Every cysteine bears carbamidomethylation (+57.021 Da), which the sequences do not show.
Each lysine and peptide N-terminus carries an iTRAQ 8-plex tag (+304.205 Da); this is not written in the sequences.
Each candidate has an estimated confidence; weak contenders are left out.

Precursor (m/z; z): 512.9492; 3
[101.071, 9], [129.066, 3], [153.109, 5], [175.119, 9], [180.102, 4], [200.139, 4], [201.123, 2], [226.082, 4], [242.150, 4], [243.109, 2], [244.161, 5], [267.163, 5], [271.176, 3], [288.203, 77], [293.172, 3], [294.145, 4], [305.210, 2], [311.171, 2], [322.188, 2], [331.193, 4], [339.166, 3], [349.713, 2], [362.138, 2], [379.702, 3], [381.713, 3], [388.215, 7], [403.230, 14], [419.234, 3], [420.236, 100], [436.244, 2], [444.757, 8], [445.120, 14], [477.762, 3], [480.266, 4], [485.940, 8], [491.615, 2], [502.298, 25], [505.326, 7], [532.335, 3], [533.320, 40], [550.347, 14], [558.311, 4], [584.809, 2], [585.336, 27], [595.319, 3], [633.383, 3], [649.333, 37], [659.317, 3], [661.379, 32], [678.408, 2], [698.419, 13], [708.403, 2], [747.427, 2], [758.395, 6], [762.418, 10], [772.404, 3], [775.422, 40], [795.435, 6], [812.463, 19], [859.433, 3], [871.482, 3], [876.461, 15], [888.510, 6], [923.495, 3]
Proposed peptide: DLQNLM(ox)VDLR, probability 0.99
Molecular formula: C58[13C]7H113N18[15N]O21S; Error: -1.7 ppm; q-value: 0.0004; Protein match: Mitochondrial potassium channel (Ccdc51, Q5PPN7); Residues: 261-270; Observed mass: 1535.826 Da
Labelled peaks:
imm(Q)	101.071
y1	175.119
int(LQ)	242.150
int(QN)	243.109
y2-17	271.176
y2	288.203
whole tag	305.210
y6-64^2	349.713
int(M(ox)VD)	362.138
y6^2	381.713
y3	403.230
b1	420.236
parent-64^3	491.615
y4	502.298
a2	505.326
b2	533.320
y5-64	585.336
a3	633.383
y5	649.333
b3	661.379
y6-64	698.419
a4	747.427
b4-17	758.395
y6	762.418
b4	775.422
y7-64	812.463
y7-17	859.433
b5-17	871.482
y7	876.461
b5	888.510

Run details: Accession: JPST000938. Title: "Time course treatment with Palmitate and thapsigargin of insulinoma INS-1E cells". Sample: Rattus rattus. The sample: material: INS-1E insulinoma cells; strain: INS-1E. The digestion used trypsin. Fragmentation by HCD; spectra measured on LTQ Orbitrap Velos.